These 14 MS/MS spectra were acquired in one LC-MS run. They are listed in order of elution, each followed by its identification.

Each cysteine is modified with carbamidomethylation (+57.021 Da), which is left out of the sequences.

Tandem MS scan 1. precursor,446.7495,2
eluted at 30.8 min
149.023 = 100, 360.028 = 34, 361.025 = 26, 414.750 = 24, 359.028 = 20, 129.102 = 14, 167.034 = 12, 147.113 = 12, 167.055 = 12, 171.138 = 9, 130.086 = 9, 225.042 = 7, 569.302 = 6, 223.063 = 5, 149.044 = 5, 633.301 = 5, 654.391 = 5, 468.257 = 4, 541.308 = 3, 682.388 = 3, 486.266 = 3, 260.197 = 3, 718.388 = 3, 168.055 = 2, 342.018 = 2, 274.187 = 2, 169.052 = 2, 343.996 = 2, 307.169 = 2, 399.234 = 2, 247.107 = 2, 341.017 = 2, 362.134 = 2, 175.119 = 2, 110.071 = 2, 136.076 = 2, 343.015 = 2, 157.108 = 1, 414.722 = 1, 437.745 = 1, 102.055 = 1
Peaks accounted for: y1 +K 147.11, y2 +L 260.20, b3 +REI 399.23, b4 +S 486.27, b5 +M(+15.99) 633.30, y1-H2O 129.10, y1-NH3 130.09, b4-H2O 468.26, b5-CH4SO 569.30, b6-CH4SO 682.39, prec-CH4SO^2 414.75, prec-H2O^2 437.75, imm(E) 102.06
Likeliest peptide: REISM(+15.99)LK
Confidence in the match: 0.90

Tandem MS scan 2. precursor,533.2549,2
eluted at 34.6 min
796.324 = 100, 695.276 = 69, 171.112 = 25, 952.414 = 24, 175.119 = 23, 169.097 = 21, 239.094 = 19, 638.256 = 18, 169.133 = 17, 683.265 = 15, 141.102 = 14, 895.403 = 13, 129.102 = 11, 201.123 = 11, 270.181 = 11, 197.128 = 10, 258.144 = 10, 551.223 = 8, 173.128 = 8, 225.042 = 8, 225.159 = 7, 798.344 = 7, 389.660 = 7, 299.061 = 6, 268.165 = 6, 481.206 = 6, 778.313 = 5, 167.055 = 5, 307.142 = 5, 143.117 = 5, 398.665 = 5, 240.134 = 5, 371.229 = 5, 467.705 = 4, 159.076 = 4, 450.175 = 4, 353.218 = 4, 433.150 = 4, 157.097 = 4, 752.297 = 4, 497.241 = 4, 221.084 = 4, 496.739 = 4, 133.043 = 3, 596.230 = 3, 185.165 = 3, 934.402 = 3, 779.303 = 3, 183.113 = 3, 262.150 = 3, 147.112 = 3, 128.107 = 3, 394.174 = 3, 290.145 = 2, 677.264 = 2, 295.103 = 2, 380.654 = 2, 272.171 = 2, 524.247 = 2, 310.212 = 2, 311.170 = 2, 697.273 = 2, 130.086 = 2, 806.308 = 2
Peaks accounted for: y1 +R 175.12, y2 +D 290.15, y3 +C 450.18, y4 +T 551.22, y5 +S 638.26, y6 +G 695.28, y7 +T 796.32, y7^2 398.67, y9 +GV 952.41, b2 +LG 171.11, b3 +V 270.18, b4 +T 371.23, y3-NH3 433.15, y6-H2O 677.26, y7-H2O 778.31, y7-NH3 779.30, y7-H2O^2 389.66, y9-H2O 934.40, y9-H2O^2 467.71, b4-H2O 353.22, a2 143.12, prec-H2O^2 524.25, int. GV-CO 129.10, int. GV 157.10, int. TG 159.08, int. VT-CO 173.13, int. VT-H2O 183.11, int. VT 201.12, int. GVT-H2O 240.13, int. GVT 258.14, imm(C(cam)) 133.04
Likeliest peptide: LGVTGSTCDR
Confidence in the match: 0.99

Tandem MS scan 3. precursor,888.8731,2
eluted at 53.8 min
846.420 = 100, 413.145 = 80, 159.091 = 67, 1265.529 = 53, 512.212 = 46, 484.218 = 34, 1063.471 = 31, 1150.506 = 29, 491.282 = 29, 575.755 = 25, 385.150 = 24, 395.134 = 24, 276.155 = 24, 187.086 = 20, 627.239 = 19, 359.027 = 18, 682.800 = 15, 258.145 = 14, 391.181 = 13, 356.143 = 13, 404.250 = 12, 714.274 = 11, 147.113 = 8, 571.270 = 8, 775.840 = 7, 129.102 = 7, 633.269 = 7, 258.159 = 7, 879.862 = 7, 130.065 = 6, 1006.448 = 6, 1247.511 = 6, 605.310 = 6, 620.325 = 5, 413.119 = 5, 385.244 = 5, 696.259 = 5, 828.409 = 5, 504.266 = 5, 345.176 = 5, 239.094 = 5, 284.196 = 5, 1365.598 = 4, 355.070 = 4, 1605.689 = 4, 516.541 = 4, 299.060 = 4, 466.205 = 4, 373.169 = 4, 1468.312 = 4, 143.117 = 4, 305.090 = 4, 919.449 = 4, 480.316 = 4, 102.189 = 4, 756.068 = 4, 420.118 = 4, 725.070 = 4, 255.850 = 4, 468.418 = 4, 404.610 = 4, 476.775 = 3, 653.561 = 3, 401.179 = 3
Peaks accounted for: y1 +K 147.11, y2 +E 276.16, y3 +K 404.25, y4 +S 491.28, y5 +E 620.33, y7 +PE 846.42, y8 +C 1006.45, y9 +G 1063.47, y10 +S 1150.51, y10^2 575.76, y11 +D 1265.53, y11^2 633.27, y12^2 +V 682.80, y13^2 +W 775.84, b3 +(-17.03)-QDW 413.15, b4 +V 512.21, b5 +D 627.24, b6 +S 714.27, y1-H2O 129.10, y2-H2O 258.15, y7-H2O 828.41, y11-H2O 1247.51, b3-H2O 395.13, b6-H2O 696.26, a3 385.15, a4 484.22, prec-H2O^2 879.86, int. SGC 305.09, int. ESK 345.18, int. PEE 356.14, int. DWV 401.18, int. DSGC 420.12, int. PEESK 571.27, imm(W) 159.09
Likeliest peptide: (-17.03)-QDWVDSGCPEESKEK
Confidence in the match: 0.99

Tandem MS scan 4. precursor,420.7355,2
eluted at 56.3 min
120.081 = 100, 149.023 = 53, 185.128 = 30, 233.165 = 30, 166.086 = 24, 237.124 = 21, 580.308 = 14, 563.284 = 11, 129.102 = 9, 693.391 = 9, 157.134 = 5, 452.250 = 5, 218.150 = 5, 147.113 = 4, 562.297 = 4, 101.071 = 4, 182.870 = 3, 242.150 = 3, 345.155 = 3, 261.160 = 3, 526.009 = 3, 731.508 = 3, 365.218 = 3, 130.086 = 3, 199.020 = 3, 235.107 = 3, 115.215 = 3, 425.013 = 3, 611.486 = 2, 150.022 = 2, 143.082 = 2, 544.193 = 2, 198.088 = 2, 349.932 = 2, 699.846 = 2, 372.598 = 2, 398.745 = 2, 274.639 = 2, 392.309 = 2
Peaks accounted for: y1 +K 147.11, y2 +A 218.15, y3 +F 365.22, y4 +S 452.25, y5 +Q 580.31, y6 +L 693.39, b2 +FL 261.16, y1-H2O 129.10, y1-NH3 130.09, y5-H2O 562.30, y5-NH3 563.28, a2 233.17, int. SF 235.11, int. LQ 242.15, imm(Q) 101.07, imm(F) 120.08
Likeliest peptide: FLQSFAK
Confidence in the match: 0.99

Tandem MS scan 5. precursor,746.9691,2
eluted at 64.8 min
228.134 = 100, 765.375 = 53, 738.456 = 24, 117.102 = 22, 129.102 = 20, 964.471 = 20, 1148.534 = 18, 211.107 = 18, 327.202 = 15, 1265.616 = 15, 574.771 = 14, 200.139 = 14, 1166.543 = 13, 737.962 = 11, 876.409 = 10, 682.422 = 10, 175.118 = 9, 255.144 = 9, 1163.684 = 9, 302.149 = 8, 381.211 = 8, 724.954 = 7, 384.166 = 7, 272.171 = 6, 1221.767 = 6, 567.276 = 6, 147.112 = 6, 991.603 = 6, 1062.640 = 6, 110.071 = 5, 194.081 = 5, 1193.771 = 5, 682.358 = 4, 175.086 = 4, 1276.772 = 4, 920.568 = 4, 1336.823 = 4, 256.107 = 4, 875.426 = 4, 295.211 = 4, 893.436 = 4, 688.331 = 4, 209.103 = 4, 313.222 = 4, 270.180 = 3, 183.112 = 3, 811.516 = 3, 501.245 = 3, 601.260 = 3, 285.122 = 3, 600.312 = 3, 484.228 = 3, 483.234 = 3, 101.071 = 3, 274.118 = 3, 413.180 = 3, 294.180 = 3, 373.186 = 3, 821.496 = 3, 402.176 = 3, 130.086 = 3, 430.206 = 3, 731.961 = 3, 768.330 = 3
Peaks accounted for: y1 +R 175.12, y2 +P 272.17, y6 682.42, b2 +AK 200.14, b3 +L 313.22, b8 811.52, b12 1221.77, y2-NH3 255.14, y7-NH3 821.50, y8-NH3 920.57, y9-NH3 991.60, y10-NH3 1062.64, y11-NH3 1163.68, y12-NH3 1276.77, b2-NH3 183.11, b3-H2O 295.21, a12 1193.77, prec-H2O^2 737.96, prec-NH3^2 738.46
Likeliest peptide: AKLTAAVRPLSLPR
Confidence in the match: 0.90

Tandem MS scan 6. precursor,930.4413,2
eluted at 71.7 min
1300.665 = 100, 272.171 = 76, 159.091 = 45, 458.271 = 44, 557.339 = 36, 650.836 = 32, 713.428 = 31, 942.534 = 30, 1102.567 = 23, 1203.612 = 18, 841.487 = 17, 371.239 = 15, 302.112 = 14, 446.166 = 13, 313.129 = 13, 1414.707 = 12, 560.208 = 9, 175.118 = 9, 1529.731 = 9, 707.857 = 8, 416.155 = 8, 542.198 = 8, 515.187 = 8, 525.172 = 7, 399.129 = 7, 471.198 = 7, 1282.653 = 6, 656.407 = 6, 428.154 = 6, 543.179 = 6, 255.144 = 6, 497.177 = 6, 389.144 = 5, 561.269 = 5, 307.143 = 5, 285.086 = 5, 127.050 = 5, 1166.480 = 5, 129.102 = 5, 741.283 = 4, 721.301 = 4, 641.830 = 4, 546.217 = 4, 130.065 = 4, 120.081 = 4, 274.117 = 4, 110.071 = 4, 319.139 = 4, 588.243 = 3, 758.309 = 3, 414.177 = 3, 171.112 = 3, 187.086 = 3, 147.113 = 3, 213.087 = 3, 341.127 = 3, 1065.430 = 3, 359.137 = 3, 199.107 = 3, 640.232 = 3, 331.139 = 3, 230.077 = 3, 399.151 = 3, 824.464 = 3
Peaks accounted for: y1 +R 175.12, y2 +P 272.17, y3 +V 371.24, y4 +S 458.27, y5 +V 557.34, y6 +V 656.41, y7 +G 713.43, y8 +Q 841.49, y9 +T 942.53, y10 +C 1102.57, y11 +T 1203.61, y12 +P 1300.67, y12^2 650.84, y13 +N 1414.71, y13^2 707.86, y14 +D 1529.73, b3 +GSW 331.14, b4 +D 446.17, b5 +N 560.21, b7 +PT 758.31, y2-NH3 255.14, y8-NH3 824.46, y12-H2O 1282.65, y12-H2O^2 641.83, b2-H2O 127.05, b3-H2O 313.13, b4-H2O 428.15, b5-H2O 542.20, b5-NH3 543.18, b6-NH3 640.23, b7-NH3 741.28, int. PT-CO 171.11, int. PT 199.11, int. DN 230.08, int. SW 274.12, int. WD 302.11, int. PTC-H2O 341.13, int. PTC 359.14, int. SWD 389.14, int. WDN 416.16, int. PTCTQ 588.24, imm(W) 159.09
Likeliest peptide: GSWDNPTCTQGVVSVPR
Confidence in the match: 0.99

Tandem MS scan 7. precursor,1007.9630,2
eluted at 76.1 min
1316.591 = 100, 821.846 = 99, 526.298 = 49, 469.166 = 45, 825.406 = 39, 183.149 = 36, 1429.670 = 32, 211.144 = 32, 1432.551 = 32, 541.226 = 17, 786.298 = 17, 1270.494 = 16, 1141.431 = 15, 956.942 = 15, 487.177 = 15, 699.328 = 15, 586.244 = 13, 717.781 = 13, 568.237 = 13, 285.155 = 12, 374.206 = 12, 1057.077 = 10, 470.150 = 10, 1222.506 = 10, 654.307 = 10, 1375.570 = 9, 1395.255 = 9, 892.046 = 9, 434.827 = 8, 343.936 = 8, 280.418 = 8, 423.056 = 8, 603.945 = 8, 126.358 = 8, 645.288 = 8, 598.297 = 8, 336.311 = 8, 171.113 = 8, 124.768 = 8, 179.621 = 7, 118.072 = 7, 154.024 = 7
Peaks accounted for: y5 526.30, y8 +PSD 825.41, y12 1316.59, y13 +L 1429.67, b5 487.18, b6 +V 586.24, b7 +L 699.33, b5-H2O 469.17, b5-NH3 470.15, b6-H2O 568.24, int. AV 171.11, int. LP-CO 183.15, int. LP 211.14, int. NAV 285.16
Likeliest peptide: EGDNAVLPCFSPSDGPPQK
Confidence in the match: 0.90

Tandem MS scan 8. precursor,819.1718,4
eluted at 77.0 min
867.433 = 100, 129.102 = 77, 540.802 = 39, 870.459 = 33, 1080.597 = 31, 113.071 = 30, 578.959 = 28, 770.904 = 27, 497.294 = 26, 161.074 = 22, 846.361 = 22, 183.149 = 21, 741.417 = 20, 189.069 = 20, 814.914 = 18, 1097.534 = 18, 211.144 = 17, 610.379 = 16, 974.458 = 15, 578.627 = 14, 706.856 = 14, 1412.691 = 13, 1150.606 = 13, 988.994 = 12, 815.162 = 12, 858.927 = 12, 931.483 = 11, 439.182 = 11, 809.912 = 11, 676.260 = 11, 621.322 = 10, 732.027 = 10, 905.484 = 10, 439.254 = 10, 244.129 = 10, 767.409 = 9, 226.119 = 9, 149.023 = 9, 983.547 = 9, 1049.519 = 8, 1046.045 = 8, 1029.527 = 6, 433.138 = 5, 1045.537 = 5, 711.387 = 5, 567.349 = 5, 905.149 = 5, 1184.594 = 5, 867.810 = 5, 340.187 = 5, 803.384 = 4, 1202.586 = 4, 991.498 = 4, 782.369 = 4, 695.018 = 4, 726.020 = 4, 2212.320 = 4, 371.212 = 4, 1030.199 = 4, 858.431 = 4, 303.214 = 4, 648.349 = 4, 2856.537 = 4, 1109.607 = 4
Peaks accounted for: y2 +RK 303.21, y4 +GH 497.29, y5 +L 610.38, y6 +M 741.42, y6^2 371.21, y7 +E 870.46, y8 +L 983.55, y9 +P 1080.60, y9^2 540.80, y11^2 +SQ 648.35, y15^2 867.43, y15^3 578.63, y16^2 +K 931.48, y16^3 621.32, y17^2 +D 988.99, y18^2 +I 1045.54, y20^2 +PI 1150.61, y20^3 767.41, y24^3 905.15, b2 +GM 189.07, b4 +ED 433.14, b6 +KD 676.26, b8 +GL 846.36, b9 +K 974.46, b11 +PI 1184.59, b13^2 +ID 706.86, b14^2 +K 770.90, b20^2 1097.53, b20^3 732.03, y1-H2O 129.10, y15-H2O^2 858.43, y15-NH3^2 858.93, a2 161.07, prec-NH3^4 814.91, int. PI-CO 183.15, int. PI 211.14, int. QP 226.12, int. DK 244.13, int. PLE 340.19, int. PPED 439.18, int. PIID 439.25, int. PIIDK 567.35, y15^3 isotope 578.96, prec-NH3^4 isotope 815.16, y24^3 isotope 905.48, y18^2 isotope 1046.05
Likeliest peptide: GMEDKDGLKPIIDKPPEDSQPLEMLGHRK
Confidence in the match: 0.99

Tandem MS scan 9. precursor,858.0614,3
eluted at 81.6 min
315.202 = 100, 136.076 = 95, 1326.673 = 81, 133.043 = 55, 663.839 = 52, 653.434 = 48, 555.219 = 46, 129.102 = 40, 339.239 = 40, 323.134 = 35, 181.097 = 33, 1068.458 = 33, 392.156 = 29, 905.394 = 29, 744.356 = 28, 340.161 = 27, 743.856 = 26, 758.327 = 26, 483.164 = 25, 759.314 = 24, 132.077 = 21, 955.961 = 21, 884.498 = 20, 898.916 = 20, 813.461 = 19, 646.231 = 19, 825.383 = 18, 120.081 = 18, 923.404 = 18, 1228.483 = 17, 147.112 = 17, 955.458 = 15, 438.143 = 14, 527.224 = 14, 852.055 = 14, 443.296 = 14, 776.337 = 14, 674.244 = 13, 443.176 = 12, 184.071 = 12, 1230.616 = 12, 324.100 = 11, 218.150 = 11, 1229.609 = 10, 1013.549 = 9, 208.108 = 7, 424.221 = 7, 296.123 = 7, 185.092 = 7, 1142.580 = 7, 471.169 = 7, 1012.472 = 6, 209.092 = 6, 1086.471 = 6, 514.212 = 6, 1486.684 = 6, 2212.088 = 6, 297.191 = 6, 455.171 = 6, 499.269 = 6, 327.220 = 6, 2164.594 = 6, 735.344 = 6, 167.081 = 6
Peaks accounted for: y1 +K 147.11, y2 +A 218.15, y3 +P 315.20, y4 +K 443.30, y6 +PL 653.43, y6^2 327.22, y7 +C 813.46, y8 +A 884.50, y9 +E 1013.55, y10 +E 1142.58, y11 +S 1229.61, y12 +P 1326.67, y12^2 663.84, y13 +C 1486.68, y13^2 743.86, y14^2 +Y 825.38, y15^2 +F 898.92, y16^2 +L 955.46, b3 +QPN 340.16, b6 +CYL 776.34, b7 +F 923.40, b8 +Y 1086.47, y1-H2O 129.10, y3-H2O 297.19, y13-NH3^2 735.34, b2-H2O 208.11, b2-NH3 209.09, b3-NH3 323.13, b4-NH3 483.16, b5-NH3 646.23, b6-H2O 758.33, b6-NH3 759.31, b7-H2O 905.39, b8-H2O 1068.46, b9-H2O 1228.48, prec-H2O^3 852.06, int. PS-H2O 167.08, int. PS 185.09, int. CY 324.10, int. PLK 339.24, int. YLF 424.22, int. NCY 438.14, int. PSEE 443.18, int. FYC 471.17, int. CPLK 499.27, int. PSEEA 514.21, int. PSEEAC 674.24, imm(F) 120.08, imm(C(cam)) 133.04, imm(Y) 136.08, y13^2 isotope 744.36, y16^2 isotope 955.96, y11 isotope 1230.62
Likeliest peptide: QPNCYLFYCPSEEACPLKPAK
Confidence in the match: 0.99

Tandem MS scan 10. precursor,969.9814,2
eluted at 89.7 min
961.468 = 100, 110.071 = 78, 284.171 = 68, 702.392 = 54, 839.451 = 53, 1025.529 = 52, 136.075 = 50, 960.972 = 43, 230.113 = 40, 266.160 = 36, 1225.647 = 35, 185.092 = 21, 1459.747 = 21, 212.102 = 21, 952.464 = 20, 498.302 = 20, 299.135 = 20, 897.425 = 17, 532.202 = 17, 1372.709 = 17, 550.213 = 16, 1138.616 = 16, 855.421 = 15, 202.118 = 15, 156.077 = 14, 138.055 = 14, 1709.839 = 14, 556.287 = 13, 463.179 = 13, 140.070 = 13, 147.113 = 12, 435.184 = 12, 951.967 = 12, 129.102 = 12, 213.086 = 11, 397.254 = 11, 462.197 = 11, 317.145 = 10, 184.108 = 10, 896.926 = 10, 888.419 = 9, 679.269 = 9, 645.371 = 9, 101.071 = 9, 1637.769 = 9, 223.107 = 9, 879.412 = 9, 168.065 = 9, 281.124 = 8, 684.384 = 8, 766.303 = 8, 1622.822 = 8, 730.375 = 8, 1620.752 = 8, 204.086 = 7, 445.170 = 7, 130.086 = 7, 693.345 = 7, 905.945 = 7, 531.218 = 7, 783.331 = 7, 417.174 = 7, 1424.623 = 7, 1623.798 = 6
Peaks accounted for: y1 +K 147.11, y2 +H 284.17, y3 +I 397.25, y4 +T 498.30, y5 +F 645.37, y6 +G 702.39, y7 +H 839.45, y8 +W 1025.53, y9 +L 1138.62, y10 +S 1225.65, y11 +F 1372.71, y12 +S 1459.75, y12^2 730.38, y13 +Y 1622.82, y14 +S 1709.84, y14^2 855.42, y15^2 +T 905.95, b2 +QT 230.11, b3 +S 317.15, b15^2 896.93, y1-H2O 129.10, y1-NH3 130.09, y2-H2O 266.16, y6-H2O 684.38, b2-H2O 212.10, b2-NH3 213.09, b3-H2O 299.14, b4-H2O 462.20, b4-NH3 463.18, b5-NH3 550.21, b7-H2O 783.33, b12-NH3 1424.62, b14-H2O 1637.77, a1 101.07, a2 202.12, prec-H2O^2 960.97, prec-NH3^2 961.47, imm(H) 110.07, imm(Y) 136.08, b15^2 isotope 897.43
Likeliest peptide: QTSYSFSLWHGFTIHK
Confidence in the match: 0.99

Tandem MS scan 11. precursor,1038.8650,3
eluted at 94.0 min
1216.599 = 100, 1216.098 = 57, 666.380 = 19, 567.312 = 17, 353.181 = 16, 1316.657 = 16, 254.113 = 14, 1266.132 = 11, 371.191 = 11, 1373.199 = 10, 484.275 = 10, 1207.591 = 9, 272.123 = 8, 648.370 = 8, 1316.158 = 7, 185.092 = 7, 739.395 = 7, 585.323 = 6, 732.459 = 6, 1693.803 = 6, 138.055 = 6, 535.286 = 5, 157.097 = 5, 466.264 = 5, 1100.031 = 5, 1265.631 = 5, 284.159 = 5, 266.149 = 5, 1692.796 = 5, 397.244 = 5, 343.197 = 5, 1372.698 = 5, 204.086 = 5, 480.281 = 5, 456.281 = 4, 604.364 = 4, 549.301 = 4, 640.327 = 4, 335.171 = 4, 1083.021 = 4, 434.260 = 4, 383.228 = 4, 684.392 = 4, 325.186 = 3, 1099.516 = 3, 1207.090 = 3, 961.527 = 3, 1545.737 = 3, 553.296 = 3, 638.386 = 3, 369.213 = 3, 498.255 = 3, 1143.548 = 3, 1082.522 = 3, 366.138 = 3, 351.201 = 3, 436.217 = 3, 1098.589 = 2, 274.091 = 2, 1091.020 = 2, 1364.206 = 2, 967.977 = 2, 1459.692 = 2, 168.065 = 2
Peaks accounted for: y4 434.26, y6 +GL 604.36, y7 +K 732.46, y9 +ND 961.53, y10 +H 1098.59, y14 1545.74, y15 +F 1692.80, y20^2 1082.52, y23^2 +PGL 1216.10, y24^2 +V 1265.63, y25^2 +T 1316.16, y26^2 +L 1372.70, b2 +SP 185.09, b3 +S 272.12, b4 +V 371.19, b5 +L 484.28, b6 +T 585.32, b7 +V 684.39, y23-H2O^2 1207.09, y23-NH3^2 1207.59, b3-H2O 254.11, b4-H2O 353.18, b5-H2O 466.26, b6-H2O 567.31, b7-H2O 666.38, a2 157.10, a4 343.20, a5 456.28, int. PSV-H2O 266.15, int. PSV 284.16, int. PGLT 369.21, int. PSVL 397.24, int. PGLTE 498.26, y20^2 isotope 1083.02, y23^2 isotope 1216.60, y24^2 isotope 1266.13, y25^2 isotope 1316.66, y26^2 isotope 1373.20, y15 isotope 1693.80
Likeliest peptide: SPSVLTVPGLTEAAVFSCEAHNDKGLTVSK
Confidence in the match: 0.90

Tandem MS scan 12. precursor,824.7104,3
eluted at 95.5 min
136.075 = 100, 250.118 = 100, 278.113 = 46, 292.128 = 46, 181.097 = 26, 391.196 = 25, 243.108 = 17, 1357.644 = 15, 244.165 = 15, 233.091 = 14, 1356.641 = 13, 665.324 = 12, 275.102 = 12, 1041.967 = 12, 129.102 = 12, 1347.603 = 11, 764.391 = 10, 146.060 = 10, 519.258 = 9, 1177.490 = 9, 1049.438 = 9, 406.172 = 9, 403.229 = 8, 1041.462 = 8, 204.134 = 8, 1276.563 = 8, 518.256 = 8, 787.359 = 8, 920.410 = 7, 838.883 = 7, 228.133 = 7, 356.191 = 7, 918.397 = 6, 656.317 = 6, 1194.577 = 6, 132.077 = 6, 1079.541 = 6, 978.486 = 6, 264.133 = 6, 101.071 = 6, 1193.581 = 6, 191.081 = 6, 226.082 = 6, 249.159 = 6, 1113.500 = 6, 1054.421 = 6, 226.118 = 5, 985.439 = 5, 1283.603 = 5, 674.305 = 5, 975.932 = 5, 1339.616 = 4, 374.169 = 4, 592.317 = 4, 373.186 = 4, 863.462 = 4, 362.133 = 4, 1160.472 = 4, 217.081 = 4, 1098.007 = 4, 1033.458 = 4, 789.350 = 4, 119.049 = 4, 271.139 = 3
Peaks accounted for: y2 +PK 244.17, y4 +M(+15.99)Q 519.26, y5 +H 656.32, y6 +M 787.36, y7 +M 918.40, y8 +M 1049.44, y9 +Q 1177.49, y10 +V 1276.56, y11 +A 1347.60, y11^2 674.31, y14^2 +SEI 838.88, y15^2 +Y 920.41, y17^2 +NQ 1041.46, y18^2 +I 1098.01, b2 +NY 278.11, b3 +I 391.20, y1-H2O 129.10, y5-CH4SO 592.32, y8-CH4SO 985.44, y9-CH4SO 1113.50, y9-NH3 1160.47, y11-CH4SO 1283.60, y16-NH3^2 975.93, b3-H2O 373.19, b3-NH3 374.17, a2 250.12, int. SE 217.08, int. QP 226.12, int. IN 228.13, int. NQ 243.11, int. INQ 356.19, int. NQY 406.17, imm(Q) 101.07, imm(Y) 136.08, y17^2 isotope 1041.97
Likeliest peptide: NYINQYSEIAVQMMMHM(+15.99)QPK
Confidence in the match: 0.99
Likely interfering peptide: YQYNTDVVFDAQGK (2+, m/z 824.39): y2 204.13, b2 292.13, y4 403.23, y5 518.26, y6 665.32, y7 764.39, y8 863.46, y9 978.49, y10 1079.54, y11 1193.58, y12 1356.64

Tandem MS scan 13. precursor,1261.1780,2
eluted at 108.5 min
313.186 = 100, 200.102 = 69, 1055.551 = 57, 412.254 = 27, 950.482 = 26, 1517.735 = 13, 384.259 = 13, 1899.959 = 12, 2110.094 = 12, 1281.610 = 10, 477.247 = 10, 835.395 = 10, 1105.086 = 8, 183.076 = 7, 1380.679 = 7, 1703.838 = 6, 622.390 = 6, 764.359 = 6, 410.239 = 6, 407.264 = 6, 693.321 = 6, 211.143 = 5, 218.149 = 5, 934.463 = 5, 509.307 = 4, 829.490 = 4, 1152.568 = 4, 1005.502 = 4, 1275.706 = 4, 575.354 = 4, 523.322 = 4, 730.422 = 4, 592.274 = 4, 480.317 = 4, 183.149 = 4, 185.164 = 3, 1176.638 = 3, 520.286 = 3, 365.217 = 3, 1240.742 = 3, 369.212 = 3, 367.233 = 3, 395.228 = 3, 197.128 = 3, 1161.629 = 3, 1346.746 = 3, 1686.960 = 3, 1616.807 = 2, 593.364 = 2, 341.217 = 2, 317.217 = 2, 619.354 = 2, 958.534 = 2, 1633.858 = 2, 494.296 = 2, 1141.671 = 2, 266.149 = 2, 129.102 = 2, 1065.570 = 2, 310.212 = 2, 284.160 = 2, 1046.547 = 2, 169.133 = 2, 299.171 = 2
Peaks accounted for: y2 +AK 218.15, y3 +V 317.22, y4 +C 477.25, y5 +D 592.27, y6 +T 693.32, y7 +A 764.36, y8 +A 835.40, y9 +V 934.46, y10 +A 1005.50, y11 +F 1152.57, y12 +E 1281.61, y13 +V 1380.68, y14 +H 1517.74, y15 +V 1616.81, y16 +S 1703.84, y18 +PV 1899.96, y18^2 950.48, y20 +PL 2110.09, y20^2 1055.55, y21^2 +V 1105.09, y22^2 +L 1161.63, b2 +AQ 200.10, b3 +L 313.19, b4 +V 412.25, b5 +P 509.31, b6 +L 622.39, b11 1141.67, b12 +V 1240.74, b16 1686.96, y1-H2O 129.10, y20-H2O^2 1046.55, b2-NH3 183.08, b4-NH3 395.23, a4 384.26, int. VP-CO 169.13, int. PL-CO 183.15, int. VP 197.13, int. PL 211.14, int. PVS-H2O 266.15, int. PVS 284.16, int. LVP 310.21, int. QLV 341.22, int. VPLP 407.26, int. PLPVS 494.30, int. PVSVH 520.29, int. PLPVSV 593.36, int. PVSVHV 619.35
Likeliest peptide: AQLVPLPVSVHVEFAVAATDCVAK
Confidence in the match: 0.99

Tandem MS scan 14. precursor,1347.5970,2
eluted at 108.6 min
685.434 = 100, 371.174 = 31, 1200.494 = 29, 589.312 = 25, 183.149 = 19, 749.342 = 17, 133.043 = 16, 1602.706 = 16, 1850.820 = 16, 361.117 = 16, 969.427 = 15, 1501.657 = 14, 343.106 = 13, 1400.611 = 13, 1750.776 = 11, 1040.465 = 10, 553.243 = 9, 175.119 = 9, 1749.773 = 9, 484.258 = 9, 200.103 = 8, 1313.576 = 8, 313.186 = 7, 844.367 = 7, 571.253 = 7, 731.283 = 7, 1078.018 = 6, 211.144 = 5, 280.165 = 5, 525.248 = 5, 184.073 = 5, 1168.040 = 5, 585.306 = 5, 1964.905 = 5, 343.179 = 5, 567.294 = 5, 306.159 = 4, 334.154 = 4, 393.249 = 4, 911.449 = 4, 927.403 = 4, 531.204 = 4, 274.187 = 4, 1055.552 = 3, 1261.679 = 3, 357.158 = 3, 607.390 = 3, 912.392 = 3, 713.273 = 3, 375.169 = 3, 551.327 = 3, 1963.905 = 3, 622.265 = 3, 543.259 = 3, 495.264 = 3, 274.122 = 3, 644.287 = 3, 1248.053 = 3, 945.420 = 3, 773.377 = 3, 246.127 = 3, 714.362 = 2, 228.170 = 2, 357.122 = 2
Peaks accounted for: y1 +R 175.12, y2 +V 274.19, y5 +PSM 589.31, y6 +C 749.34, y8 +GY 969.43, y9 +A 1040.47, y10 +C 1200.49, y11 +I 1313.58, y12 +S 1400.61, y13 +T 1501.66, y14 +T 1602.71, y15 +F 1749.77, y16 +T 1850.82, y17 +I 1963.91, b3 +EAC 361.12, b5 +PI 571.25, b6 +C 731.28, b7 +I 844.37, b8 +T 945.42, b3-H2O 343.11, b5-H2O 553.24, b6-H2O 713.27, b8-H2O 927.40, a5 543.26, int. PI-CO 183.15, int. PI 211.14, int. IC-CO 246.13, int. IC 274.12, int. CIT-H2O 357.16, int. CPI 371.17, int. CIT 375.17, int. PICI 484.26, int. CPIC 531.20, int. PICIT 585.31, imm(C(cam)) 133.04, y15 isotope 1750.78, y17 isotope 1964.91
Likeliest peptide: EACPICITFTTSICAGYCPSMVR
Confidence in the match: 0.99

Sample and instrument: Sample: Equus caballus. The study compares the protein composition and the site-specific N-glycosylation of four commercial pregnant mare serum gonadotropin (equine chorionic gonadotropin) products by proteomics. Each product is one run, analysed for protein identification and glycopeptides. Sample conditions: material: pregnant mare serum gonadotropin product; product: company D. Proteins were subjected to digestion with trypsin. The instrument was Q Exactive.